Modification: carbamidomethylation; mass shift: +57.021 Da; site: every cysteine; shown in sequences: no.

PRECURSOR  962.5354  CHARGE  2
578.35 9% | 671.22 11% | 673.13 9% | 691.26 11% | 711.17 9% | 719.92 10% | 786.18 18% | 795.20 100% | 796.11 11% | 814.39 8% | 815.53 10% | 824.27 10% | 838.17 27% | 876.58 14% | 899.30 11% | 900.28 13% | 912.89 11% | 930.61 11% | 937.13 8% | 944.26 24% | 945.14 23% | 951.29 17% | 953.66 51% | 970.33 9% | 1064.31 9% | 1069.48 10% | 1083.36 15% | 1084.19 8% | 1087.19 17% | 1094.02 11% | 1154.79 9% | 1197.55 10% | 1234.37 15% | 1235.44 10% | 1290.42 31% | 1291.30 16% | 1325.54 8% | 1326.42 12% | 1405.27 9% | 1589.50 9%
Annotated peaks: 671.22 = y6 | 786.18 = y7 +D | 899.30 = y8 +I | 970.33 = y9 +A | 1083.36 = y10 +I | 1325.54 = y12 +EL | 719.92 = y13^2 +I | 711.17 = b6-NH3 | 824.27 = b7-NH3 | 953.66 = p-H2O^2 | 1084.19 = y10 iso1
Proposed peptide: QLEDIELIAIDLADKPK
Match confidence: 90%
PTMs: none
Molecular formula: C86H146N20O29
Calculated monoisotopic mass: 1923.0565 Da
Error: -0.1 ppm
Intensity explained: 25%
Bonds covered: 7 of 16
Protein match: GST N-terminal domain-containing protein (KP509_26G020600, A0A8T2RK72)
Residues: 48-64

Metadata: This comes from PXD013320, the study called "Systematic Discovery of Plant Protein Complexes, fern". Organism of origin: Ceratopteris richardii. Conditions of this sample: run type: fraction series; material: frond extract; extract: native extract, size exclusion chromatography. enzyme=trypsin. MS/MS acquired on Orbitrap Fusion. Fragment masses are of low resolution, good to about 0.5 m/z.